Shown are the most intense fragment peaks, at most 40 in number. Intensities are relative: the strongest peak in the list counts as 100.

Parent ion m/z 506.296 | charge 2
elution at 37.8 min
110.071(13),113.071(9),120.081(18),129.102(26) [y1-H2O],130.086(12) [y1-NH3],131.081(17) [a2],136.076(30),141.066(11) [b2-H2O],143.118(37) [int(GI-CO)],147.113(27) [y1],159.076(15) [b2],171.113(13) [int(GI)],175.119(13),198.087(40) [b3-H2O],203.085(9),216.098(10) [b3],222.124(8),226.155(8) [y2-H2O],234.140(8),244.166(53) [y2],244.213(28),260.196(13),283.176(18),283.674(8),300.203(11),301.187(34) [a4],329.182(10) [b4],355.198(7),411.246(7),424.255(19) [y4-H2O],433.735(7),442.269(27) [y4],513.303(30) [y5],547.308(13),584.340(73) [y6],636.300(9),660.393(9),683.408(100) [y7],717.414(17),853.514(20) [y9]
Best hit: GTGIVAAPTPK (near certain)
Mods: none; Elemental formula: C45H78N12O14; Calculated monoisotopic mass: 1010.5760 Da; Share of listed intensity explained: 70%; Bonds covered: 8 of 10; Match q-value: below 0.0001; Source protein: Small ribosomal subunit protein uS5 (EHI_020280, C4M7U0); Location: 177-187; Species: Entamoeba histolytica

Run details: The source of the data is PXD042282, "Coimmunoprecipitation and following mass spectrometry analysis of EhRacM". The sample is from Entamoeba histolytica HM-1:IMSS. Conditions of this sample: strain: HM-1:IMSS; material: trophozoites; genotype: HA-EhRacM overexpression; treatment: DSP crosslinking; medium: BIS medium; extract: anti-HA co-immunoprecipitation eluate. Proteins were subjected to digestion with trypsin. Acquisition instrument: Orbitrap Fusion Lumos.